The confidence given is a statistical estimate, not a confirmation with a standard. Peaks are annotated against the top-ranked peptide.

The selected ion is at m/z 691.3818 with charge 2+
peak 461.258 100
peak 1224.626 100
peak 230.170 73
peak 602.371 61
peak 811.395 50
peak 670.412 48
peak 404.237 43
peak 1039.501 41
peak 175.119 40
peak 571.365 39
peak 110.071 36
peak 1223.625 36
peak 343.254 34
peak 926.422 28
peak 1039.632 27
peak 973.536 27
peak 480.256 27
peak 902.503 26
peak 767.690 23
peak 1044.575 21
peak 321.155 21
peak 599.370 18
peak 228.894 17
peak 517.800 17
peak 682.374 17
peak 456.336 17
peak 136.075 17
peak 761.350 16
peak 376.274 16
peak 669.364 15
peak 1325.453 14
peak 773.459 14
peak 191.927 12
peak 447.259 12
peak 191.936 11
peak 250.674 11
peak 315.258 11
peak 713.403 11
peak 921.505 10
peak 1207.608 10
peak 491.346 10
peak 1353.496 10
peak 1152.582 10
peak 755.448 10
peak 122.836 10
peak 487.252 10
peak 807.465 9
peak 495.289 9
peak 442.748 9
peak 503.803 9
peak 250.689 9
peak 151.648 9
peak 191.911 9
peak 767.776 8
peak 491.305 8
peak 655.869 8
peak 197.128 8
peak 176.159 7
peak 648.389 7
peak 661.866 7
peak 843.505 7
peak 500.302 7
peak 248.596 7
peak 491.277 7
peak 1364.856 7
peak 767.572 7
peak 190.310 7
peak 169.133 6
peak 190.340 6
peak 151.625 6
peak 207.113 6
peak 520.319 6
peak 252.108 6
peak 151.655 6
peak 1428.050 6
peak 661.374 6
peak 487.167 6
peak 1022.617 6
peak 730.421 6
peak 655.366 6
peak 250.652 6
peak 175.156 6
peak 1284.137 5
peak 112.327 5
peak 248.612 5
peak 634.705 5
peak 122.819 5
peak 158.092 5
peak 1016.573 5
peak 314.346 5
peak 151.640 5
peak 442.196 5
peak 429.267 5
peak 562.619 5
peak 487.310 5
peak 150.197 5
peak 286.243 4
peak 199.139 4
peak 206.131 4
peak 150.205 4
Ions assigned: 175.119: y1+; 480.256: y4+; 811.395: y7+; 926.422: y8+; 1039.501: y9+; 343.254: b1+; 456.336: b2+; 571.365: b3+; 773.459: b5+; 902.503: b6+; 973.536: b7+; 1044.575: b8+; 158.092: y1-NH3+; 321.155: y2-NH3+; 755.448: b5-H2O+; 315.258: a1+; 682.374: precursor-H2O++; 136.075: Imm-Y; 230.170: whole tag
First choice: (tmt)-LIDTTEAAYR [almost certain, 99%]
Calculated monoisotopic mass: 1380.7452 Da | Error: +2.8 ppm | Explained intensity: 33% | Bond coverage: 8 of 9 | Protein: UDP-N-acetylenolpyruvoylglucosamine reductase (murB, A0A6N3B4G9) | Residues: 101-110
Probably mixed in: (tmt)-QAAVAHNIPVLQPEK(tmt), 3+, precursor 691.75. Ions: 376.274: y1+; 429.267: b2+; 500.302: b3+; 599.370: b4+; 602.371: y3+; 670.412: b5+; 807.465: b6+; 921.505: b7+; 1039.632: y7+

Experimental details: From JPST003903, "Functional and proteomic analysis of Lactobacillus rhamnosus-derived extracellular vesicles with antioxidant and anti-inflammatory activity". Organism(s): Lacticaseibacillus rhamnosus. Protease used: trypsin. Method used for fragmentation: HCD.